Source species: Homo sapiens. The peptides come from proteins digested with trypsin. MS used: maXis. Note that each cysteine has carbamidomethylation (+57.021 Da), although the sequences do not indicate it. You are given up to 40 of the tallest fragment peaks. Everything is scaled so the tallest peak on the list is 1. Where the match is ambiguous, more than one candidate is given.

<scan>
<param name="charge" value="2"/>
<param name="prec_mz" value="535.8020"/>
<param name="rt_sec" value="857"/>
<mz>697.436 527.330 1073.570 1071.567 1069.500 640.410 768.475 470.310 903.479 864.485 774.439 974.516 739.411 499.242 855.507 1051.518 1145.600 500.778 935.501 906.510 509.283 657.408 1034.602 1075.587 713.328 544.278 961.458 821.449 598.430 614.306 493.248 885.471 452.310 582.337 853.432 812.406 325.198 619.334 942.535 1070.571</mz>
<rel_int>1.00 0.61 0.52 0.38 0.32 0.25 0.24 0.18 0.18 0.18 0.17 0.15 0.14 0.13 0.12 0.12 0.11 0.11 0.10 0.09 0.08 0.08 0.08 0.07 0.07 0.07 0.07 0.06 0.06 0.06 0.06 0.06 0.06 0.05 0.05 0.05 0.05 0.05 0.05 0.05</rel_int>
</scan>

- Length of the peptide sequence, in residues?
  12 residues in total.

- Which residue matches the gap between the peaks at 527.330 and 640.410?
  The spacing of 113.080 matches leucine or isoleucine (L/I), whose residue mass is 113.084.

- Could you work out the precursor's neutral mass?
  With 1.00728 as the proton mass, (m/z − 1.00728) × 2 = 1069.589 Da.

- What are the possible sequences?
  GASSAGLGPVVR [99%]

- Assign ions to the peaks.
  470.310 [y4], 527.330 [y5], 544.278 [b7], 640.410 [y6], 697.436 [y7], 768.475 [y8], 855.507 [y9], 942.535 [y10]

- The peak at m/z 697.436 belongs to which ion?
  m/z 697.436 is due to y7, that is, the last 7 residues (GLGPVVR), charge 1+.